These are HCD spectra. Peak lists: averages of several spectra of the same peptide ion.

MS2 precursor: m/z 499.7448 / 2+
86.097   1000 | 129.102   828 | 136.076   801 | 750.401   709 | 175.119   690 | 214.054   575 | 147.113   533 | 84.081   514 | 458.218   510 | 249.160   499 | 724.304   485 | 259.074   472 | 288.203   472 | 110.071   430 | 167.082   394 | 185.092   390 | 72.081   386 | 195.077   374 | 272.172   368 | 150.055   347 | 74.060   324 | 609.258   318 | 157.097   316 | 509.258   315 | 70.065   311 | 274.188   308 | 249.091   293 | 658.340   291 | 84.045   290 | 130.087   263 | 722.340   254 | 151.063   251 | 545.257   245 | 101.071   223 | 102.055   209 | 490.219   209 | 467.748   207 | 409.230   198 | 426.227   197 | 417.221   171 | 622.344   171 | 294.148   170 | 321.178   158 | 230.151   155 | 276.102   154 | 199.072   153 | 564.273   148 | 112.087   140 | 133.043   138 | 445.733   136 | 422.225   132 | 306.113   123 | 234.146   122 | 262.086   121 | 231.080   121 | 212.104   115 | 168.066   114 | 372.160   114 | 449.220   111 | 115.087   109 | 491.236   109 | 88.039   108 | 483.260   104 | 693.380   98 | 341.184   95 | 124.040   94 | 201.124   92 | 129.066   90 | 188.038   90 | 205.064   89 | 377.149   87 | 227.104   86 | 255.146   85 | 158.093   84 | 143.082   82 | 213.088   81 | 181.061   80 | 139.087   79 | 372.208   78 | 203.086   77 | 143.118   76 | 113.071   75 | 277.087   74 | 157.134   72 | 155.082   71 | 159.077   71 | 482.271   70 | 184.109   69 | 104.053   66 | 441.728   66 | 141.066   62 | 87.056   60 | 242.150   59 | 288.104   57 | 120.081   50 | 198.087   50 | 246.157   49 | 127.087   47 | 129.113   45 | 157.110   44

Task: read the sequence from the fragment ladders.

The precursor sits at m/z 499.7448 with charge 2+, so the neutral mass is 997.475 Da.

y series, C-terminal end first, starting from the mass of water plus a proton (19.018):
y1 147.113: +128.095 = K
y2 234.146: +87.033 = S
y3 321.178: +87.032 = S
y4 422.225: +101.047 = T
y5 509.258: +87.033 = S
y6 622.344: +113.086 = L/I
y7 693.380: +71.036 = A
y8 750.401: +57.021 = G
Remaining mass between the last y ion and MH+: 248.08 = a gap, perhaps M(+15.99) + T

The b series goes from the N-terminus, and its starting value is a proton (1.007):
b2 249.091: +248.084 = a gap, perhaps M(+15.99) + T
b3 306.113: +57.022 = G
b4 377.149: +71.036 = A

That gives <gap 248.084>GALSTSSK; these steps do not settle the rest. L = Leu or Ile.

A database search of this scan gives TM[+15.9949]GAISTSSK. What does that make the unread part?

248.084: TM[+15.9949], 248.083 by calculation
Whole peptide: calculated 997.475 Da, measured 997.475.

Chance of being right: 0.99
Annotated peaks:
* 147.11 = y1
* 234.15 = y2
* 321.18 = y3
* 422.23 = y4
* 509.26 = y5
* 622.34 = y6
* 693.38 = y7
* 750.40 = y8
* 449.22 = y9++
* 249.09 = b2
* 306.11 = b3
* 377.15 = b4
* 129.10 = y1-H2O
* 130.09 = y1-NH3
* 417.22 = y9-CH4SO++
* 185.09 = b2-CH4SO
* 231.08 = b2-H2O
* 288.10 = b3-H2O
* 74.06 = a1
* 467.75 = precursor-CH4SO++
* 491.24 = precursor-NH3++
* 242.15 = GAI internal
* 276.10 = M[+15.9949]GA internal
* 84.08 = K-NH3 immonium
* 86.10 = L/I immonium
* 104.05 = M immonium